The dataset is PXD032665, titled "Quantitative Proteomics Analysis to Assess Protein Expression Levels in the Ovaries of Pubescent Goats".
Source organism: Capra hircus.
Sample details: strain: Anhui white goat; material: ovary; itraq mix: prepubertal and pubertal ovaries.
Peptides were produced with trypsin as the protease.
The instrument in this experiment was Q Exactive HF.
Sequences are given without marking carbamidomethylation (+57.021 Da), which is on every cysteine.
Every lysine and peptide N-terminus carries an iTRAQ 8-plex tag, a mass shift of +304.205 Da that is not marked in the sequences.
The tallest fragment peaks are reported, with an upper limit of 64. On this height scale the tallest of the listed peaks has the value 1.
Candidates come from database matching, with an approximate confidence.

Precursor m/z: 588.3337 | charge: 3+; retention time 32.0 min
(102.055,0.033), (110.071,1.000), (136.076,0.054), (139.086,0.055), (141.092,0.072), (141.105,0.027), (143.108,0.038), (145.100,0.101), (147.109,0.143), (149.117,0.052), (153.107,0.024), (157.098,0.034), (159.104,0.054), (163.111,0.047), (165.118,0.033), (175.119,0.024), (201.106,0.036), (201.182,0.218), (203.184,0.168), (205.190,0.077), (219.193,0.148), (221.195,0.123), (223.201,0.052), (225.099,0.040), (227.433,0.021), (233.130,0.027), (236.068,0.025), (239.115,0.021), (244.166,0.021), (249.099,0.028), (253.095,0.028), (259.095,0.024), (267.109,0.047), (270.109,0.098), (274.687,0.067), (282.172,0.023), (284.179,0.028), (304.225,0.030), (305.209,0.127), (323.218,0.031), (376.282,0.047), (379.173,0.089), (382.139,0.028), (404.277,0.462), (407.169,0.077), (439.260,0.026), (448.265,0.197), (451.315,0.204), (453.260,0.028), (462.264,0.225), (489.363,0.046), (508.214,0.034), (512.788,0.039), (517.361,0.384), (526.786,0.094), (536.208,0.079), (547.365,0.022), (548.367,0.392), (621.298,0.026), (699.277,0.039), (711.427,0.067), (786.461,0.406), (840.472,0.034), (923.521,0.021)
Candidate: VLPGDHEYPK [high, 99%]
Mods: only the fixed ones | Monoisotopic mass: 1761.9875 Da | Precursor mass error: -4.7 ppm | Backbone bonds with an ion: 7 of 9
Fragment assignments:
102.06	immonium E
110.07	immonium H
136.08	immonium Y
267.11	int HE
270.11	int PGD
274.69	y(2)++
305.21	tag ion
376.28	a(1)
404.28	b(1)
451.32	y(1)
453.26	b(6)-H2O++
462.26	b(6)++
489.36	a(2)
517.36	b(2)
526.79	b(7)++
536.21	int PGDHE
548.37	y(2)
711.43	y(3)
786.46	b(5)
840.47	y(4)
923.52	b(6)